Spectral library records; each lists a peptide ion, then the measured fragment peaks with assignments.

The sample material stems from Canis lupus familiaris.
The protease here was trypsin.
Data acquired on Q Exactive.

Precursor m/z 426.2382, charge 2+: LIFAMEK
86.10 : 100.0 = immonium L/I
199.18 : 38.5 = a2
120.08 : 12.3 = immonium F
267.06 : 11.0
625.30 : 10.9 = y5
409.29 : 10.2
147.11 : 9.1 = y1
249.05 : 9.1
219.11 : 8.9 = int FA
407.19 : 8.9 = y3
276.15 : 8.1 = y2
258.14 : 8.0 = y2-H2O
129.10 : 7.6 = y1-H2O
72.08 : 7.2
110.07 : 6.8
478.23 : 6.5 = y4
227.17 : 4.9 = b2
70.07 : 4.7
84.08 : 4.7 = immonium K-NH3
130.09 : 4.4 = y1-NH3
104.05 : 4.3 = immonium M
261.09 : 3.8 = int ME
175.12 : 3.6
78.97 : 3.5
191.12 : 3.4 = int FA-CO
559.32 : 3.2
197.13 : 3.0
168.01 : 3.0
488.28 : 3.0
136.08 : 2.9
350.15 : 2.8 = int FAM
69.07 : 2.7
367.27 : 2.7
359.24 : 2.6
324.13 : 2.4
351.12 : 2.3
84.04 : 2.3 = immonium E-H2O
240.13 : 2.3
305.13 : 2.1
150.99 : 2.0
261.16 : 2.0 = int IF
99.09 : 1.9
332.20 : 1.8 = int IFA
296.16 : 1.8
572.24 : 1.7
175.09 : 1.6 = int AM-CO
187.11 : 1.5
74.06 : 1.5
268.16 : 1.5
233.09 : 1.5 = int ME-CO
233.16 : 1.4 = int IF-CO
479.19 : 1.4
157.13 : 1.4
285.13 : 1.3
738.37 : 1.3
333.11 : 1.3
386.18 : 1.2
102.06 : 1.2 = immonium E
246.15 : 1.2
120.01 : 1.2
203.08 : 1.1 = int AM
451.20 : 1.1
85.06 : 1.0
332.13 : 1.0 = int AME
Est. probability: 0.99

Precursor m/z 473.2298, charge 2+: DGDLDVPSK
244.16 : 100.0
86.10 : 83.0 = immonium L/I
88.04 : 71.8 = a1
70.07 : 43.3 = immonium P
129.10 : 40.4 = y1-H2O
331.20 : 33.7 = y3
87.06 : 31.9
147.11 : 30.3 = y1
84.08 : 30.1 = immonium K-NH3
230.08 : 28.4
202.08 : 21.3
184.07 : 20.5
72.08 : 20.1 = immonium V
258.11 : 16.1
201.12 : 15.6
226.15 : 13.5
110.07 : 13.3
242.15 : 13.0
130.09 : 12.5 = y1-NH3
357.17 : 12.2
185.06 : 12.1
173.06 : 12.0 = b2
371.19 : 11.7
101.07 : 10.8
288.08 : 10.7 = b3
343.23 : 10.0
120.08 : 9.4
583.31 : 9.3
600.33 : 9.0
84.04 : 8.8
136.08 : 8.6
713.42 : 8.3
143.05 : 8.3
343.16 : 8.1
145.06 : 8.0 = a2
157.06 : 7.7
339.17 : 7.3
229.12 : 6.9
234.14 : 6.7 = y2
309.11 : 6.7
70.03 : 6.6
545.29 : 6.5 = y5
430.26 : 6.3 = y4
175.12 : 6.0
167.04 : 5.7
838.43 : 5.6
74.06 : 5.5
98.02 : 5.4
486.22 : 5.4
367.16 : 4.9
326.13 : 4.7
127.05 : 4.7
213.05 : 4.6
239.10 : 4.6
241.08 : 4.6
198.09 : 4.5
240.10 : 4.5
101.11 : 4.4 = immonium K
199.18 : 4.4
183.11 : 4.3
280.13 : 4.1
212.07 : 4.1
88.04 : 3.8
582.32 : 3.7
496.20 : 3.7
92.23 : 3.6
658.38 : 3.6 = y6
284.12 : 3.4
129.11 : 3.2
454.27 : 3.2
131.12 : 3.1
84.09 : 3.1
569.30 : 3.1
840.43 : 3.0
385.17 : 3.0
227.14 : 3.0
313.19 : 2.9 = y3-H2O
211.11 : 2.9
87.06 : 2.9
234.12 : 2.8
141.07 : 2.7
185.09 : 2.7
770.57 : 2.6
115.09 : 2.6
199.11 : 2.6
470.26 : 2.6
159.11 : 2.5
102.06 : 2.5
398.84 : 2.5
215.14 : 2.5
173.58 : 2.4
216.13 : 2.3 = y2-H2O
500.98 : 2.3
251.07 : 2.3
441.90 : 2.3
251.10 : 2.2
546.29 : 2.2
267.25 : 2.2
122.01 : 2.2
158.09 : 2.2
Est. probability: 0.99